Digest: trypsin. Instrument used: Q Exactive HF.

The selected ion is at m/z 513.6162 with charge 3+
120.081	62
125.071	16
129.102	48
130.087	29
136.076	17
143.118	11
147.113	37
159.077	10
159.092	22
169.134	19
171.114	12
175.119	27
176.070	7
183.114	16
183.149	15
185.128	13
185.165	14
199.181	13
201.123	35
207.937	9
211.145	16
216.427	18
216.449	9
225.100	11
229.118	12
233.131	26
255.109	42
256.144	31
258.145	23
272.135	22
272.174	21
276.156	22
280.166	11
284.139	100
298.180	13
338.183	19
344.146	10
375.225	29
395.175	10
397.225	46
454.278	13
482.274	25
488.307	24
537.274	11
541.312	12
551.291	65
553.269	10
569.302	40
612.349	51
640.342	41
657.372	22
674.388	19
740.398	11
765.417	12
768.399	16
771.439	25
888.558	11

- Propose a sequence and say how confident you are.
  DRPLSAQPWIVEK (0.99)

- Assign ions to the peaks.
    551.291 b5-H2O
  612.349 a6
  129.102 y1-H2O
  397.225 PWI internal
  255.109 b2-NH3
  640.342 b6
  569.302 b5
  147.113 y1
  375.225 y3
  130.087 y1-NH3
  482.274 b4
  771.439 y6
  488.307 y4
  258.145 y2-H2O
  272.135 b2
  276.156 y2
  159.092 immonium W
  674.388 y5
  768.399 b7
  454.278 a4
  541.312 a5

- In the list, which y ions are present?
  y1, y2, y3, y4, y5 and y6.

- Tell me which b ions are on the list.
  b2, b4, b5, b6 and b7.

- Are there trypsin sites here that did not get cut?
  Count: 0.